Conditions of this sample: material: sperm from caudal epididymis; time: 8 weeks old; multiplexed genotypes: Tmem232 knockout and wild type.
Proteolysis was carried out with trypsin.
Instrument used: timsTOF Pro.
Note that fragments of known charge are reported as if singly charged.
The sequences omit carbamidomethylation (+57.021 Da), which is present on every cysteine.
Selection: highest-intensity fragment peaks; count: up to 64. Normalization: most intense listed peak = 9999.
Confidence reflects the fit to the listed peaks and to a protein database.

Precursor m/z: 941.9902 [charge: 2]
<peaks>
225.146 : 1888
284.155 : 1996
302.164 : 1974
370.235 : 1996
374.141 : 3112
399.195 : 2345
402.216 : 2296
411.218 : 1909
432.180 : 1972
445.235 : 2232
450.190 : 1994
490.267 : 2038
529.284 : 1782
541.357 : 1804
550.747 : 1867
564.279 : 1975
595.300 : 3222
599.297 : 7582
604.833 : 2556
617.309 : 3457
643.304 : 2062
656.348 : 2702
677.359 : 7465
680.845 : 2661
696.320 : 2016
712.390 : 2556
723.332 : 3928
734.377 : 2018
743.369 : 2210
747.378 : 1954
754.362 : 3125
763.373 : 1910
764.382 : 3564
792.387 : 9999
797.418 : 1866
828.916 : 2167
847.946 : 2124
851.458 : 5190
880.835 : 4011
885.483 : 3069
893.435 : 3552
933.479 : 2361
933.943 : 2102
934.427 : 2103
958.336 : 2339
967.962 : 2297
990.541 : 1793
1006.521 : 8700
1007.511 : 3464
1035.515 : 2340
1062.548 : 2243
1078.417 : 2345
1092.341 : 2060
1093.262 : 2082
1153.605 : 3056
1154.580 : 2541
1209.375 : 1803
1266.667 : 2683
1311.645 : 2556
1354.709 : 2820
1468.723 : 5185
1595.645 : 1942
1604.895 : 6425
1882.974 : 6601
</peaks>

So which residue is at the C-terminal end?
Arginine, symbol R.

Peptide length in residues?
Length: 16 residues.

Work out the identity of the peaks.
- 284.155: b3-H2O
- 564.279: y4
- 599.297: b6-H2O
- 617.309: b6
- 677.359: y5
- 712.390: b7-H2O
- 792.387: y6
- 847.946: y14++
- 893.435: y7
- 933.479: prec-NH3++
- 990.541: b9
- 1006.521: y8
- 1153.605: y9
- 1266.667: y10
- 1468.723: y12
- 1882.974: prec

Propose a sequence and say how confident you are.
1) STLIN(deam)SLFLTDLYPER (0.98)

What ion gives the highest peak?
The m/z 792.387 peak is y6, meaning the last 6 residues (DLYPER), charge 1+.

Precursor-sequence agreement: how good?
The computed m/z is 941.9935; the error is therefore -3.5 ppm.

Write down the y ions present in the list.
y4, y5, y6, y7, y8, y9, y10, y12 and y14.

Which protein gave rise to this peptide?
Septin-2 (Septin2, P42208), residues 51 to 66.